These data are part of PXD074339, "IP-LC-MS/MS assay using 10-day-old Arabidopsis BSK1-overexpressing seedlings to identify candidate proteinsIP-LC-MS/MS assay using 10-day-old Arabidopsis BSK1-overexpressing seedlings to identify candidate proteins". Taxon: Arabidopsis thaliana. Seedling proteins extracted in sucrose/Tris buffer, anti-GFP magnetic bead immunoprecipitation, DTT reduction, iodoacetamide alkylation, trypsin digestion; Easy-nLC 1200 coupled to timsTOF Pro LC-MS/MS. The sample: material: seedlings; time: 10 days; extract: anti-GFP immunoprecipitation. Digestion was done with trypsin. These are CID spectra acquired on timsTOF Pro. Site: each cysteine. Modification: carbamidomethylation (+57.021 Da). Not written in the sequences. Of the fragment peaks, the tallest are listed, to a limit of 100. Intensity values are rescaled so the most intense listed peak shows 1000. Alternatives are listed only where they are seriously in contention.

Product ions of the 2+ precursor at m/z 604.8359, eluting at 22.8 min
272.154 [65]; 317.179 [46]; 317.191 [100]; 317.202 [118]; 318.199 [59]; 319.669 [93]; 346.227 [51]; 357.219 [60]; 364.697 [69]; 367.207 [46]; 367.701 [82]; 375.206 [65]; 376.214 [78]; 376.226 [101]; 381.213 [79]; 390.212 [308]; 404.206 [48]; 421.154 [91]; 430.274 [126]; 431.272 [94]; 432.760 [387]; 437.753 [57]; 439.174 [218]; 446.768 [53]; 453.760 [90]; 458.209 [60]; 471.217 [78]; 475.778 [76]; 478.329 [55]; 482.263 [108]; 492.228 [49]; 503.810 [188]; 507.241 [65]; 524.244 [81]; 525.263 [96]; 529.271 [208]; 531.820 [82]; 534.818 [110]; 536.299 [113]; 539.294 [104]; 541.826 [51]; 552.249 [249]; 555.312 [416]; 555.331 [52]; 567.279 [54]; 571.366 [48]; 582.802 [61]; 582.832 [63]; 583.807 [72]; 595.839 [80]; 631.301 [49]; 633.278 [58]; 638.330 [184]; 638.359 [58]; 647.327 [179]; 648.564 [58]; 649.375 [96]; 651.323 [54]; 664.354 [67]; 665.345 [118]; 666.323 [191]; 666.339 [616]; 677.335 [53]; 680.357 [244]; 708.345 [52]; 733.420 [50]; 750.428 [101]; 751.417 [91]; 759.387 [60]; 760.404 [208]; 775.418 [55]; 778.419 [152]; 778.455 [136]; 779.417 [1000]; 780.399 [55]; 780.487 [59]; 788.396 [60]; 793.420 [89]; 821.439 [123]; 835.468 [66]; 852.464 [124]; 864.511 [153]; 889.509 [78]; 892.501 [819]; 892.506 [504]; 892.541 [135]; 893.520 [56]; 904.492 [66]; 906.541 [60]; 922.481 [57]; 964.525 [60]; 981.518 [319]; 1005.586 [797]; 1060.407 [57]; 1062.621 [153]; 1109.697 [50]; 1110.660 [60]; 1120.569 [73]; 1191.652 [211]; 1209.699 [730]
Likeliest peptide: VKEGDHIIIGQ (weak) or VKEGDHLIIGQ (weak)
The sequence fits with Ile and with Leu.
Observed mass: 1207.657 Da
Peak assignments for the leading candidate:
779.417	b7
892.501	b8
1005.586	b9
555.312	y10(2+)
981.518	y9
390.212	b7(2+)
529.271	b5
666.323	b6
864.511	a8
1062.621	b10
778.419	y7-17
430.274	y4
852.464	y8
482.263	y9-18(2+)
317.191	y3
751.417	a7
595.839	precursor-18(2+)
381.213	b7-18(2+)
357.219	b3
437.753	b8-18(2+)